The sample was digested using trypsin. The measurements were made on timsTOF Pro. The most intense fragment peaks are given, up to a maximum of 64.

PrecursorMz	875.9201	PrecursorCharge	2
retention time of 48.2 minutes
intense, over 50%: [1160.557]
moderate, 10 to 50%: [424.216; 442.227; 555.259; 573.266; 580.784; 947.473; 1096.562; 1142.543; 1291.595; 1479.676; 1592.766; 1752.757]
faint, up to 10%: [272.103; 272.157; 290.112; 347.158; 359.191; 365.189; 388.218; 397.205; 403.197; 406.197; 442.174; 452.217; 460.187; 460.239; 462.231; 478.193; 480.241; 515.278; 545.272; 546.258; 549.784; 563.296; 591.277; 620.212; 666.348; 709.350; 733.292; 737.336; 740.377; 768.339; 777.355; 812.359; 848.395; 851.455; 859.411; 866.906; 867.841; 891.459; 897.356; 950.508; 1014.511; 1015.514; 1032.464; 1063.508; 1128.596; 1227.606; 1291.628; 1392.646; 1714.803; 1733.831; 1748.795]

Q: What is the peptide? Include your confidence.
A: SALSTMPDGPQTLSAM[Oxidation]K
Reliability: almost certain

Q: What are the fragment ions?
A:
  272.157 b3
  359.191 b4
  365.189 y3
  388.218 y4-CH4SO
  442.227 b5-H2O
  452.217 y4
  460.239 b5
  573.266 b6-H2O
  580.784 y11^2+
  591.277 b6
  666.348 y6
  866.906 prec-H2O^2+
  891.459 y8
  1063.508 y10
  1096.562 y11-CH4SO
  1142.543 y11-H2O
  1160.557 y11
  1227.606 y12-CH4SO
  1291.595 y12
  1392.646 y13
  1479.676 y14
  1592.766 y15

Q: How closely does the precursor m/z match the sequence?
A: The calculated m/z comes out at 875.9211, for an error of -1.2 ppm.